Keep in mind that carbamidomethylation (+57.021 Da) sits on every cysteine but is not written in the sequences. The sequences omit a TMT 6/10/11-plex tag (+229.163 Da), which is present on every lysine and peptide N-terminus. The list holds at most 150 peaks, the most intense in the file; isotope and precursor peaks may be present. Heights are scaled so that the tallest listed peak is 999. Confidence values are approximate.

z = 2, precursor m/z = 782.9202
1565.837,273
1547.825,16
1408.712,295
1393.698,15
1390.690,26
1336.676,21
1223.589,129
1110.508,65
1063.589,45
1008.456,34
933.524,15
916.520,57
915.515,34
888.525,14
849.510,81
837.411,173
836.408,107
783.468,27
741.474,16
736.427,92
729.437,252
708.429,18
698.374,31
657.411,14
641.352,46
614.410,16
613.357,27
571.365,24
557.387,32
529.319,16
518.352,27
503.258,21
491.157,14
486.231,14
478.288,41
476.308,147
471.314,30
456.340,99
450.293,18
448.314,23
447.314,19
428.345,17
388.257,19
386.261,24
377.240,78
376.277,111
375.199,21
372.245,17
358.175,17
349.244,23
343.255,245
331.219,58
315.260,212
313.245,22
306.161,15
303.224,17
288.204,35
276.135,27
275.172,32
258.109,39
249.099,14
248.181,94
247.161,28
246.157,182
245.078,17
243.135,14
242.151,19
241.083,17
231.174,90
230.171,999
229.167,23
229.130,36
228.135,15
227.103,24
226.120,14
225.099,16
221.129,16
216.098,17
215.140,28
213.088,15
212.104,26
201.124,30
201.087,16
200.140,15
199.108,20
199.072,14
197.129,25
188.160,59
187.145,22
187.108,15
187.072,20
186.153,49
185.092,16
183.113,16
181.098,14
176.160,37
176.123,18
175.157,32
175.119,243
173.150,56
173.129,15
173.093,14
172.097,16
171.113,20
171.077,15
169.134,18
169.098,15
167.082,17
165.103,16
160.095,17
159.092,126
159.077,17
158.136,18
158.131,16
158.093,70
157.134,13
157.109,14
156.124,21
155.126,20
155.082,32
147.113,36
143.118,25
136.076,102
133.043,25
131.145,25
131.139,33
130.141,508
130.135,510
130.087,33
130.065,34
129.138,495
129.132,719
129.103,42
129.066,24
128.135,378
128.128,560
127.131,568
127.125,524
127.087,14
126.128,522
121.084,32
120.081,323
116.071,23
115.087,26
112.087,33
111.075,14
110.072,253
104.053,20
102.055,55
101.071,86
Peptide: ILTGDWFQEAR
Certainty: 0.99
Chemical formula: C69[13C]4H110N17[15N]O20
Monoisotopic mass: 1563.8248 Da
Explained intensity: 67%
Cleavages seen: 10 of 10
Source protein: Synaptotagmin-like protein 1 (SYTL1, Q8IYJ3)
Organism: Homo sapiens
Ion assignments: imm Q (101.071); imm E (102.055); imm R-NH3 (112.087); imm F (120.081); imm F 13C (121.084); tag reporter (126.128); tag reporter (127.125); tag reporter (127.131); tag reporter (128.128); tag reporter (128.135); tag reporter (129.132); tag reporter (129.138); tag reporter (130.135); tag reporter (130.141); tag reporter (131.139); tag reporter (131.145); y1-H2O+ (157.109); y1-NH3+ (158.093); imm W (159.092); imm W 13C (160.095); y1+ (175.119); y1+ 13C (176.123); y2-NH3+ (229.130); cleaved tag (230.171); cleaved tag 13C (231.174); y2+ (246.157); y2+ 13C (247.161); a1+ (315.260); b1+ (343.255); y3-NH3+ (358.175); y3+ (375.199); a2+ (428.345); b2+ (456.340); y4-NH3+ (486.231); y4+ (503.258); b3+ (557.387); b4+ (614.410); b5+ (729.437); y6+ (836.408); b6+ (915.515); y8+ (1008.456)

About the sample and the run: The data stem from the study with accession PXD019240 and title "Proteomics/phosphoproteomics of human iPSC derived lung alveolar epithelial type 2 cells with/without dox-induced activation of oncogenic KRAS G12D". The sample analysed here came from Homo sapiens. Experimental condition: strain: iPSC line with NKX2-1 GFP and SFTPC tdTomato reporters; material: iPSC-derived alveolar epithelial type 2 cells; genotype: doxycycline-inducible KRAS G12D in AAVS1; extract: whole proteome; tmt mix: doxycycline vs vehicle. The digesting enzyme was trypsin. Analysis was carried out on Q Exactive HF-X. Fragment peaks have been charge-reduced to 1+ wherever their charge could be determined.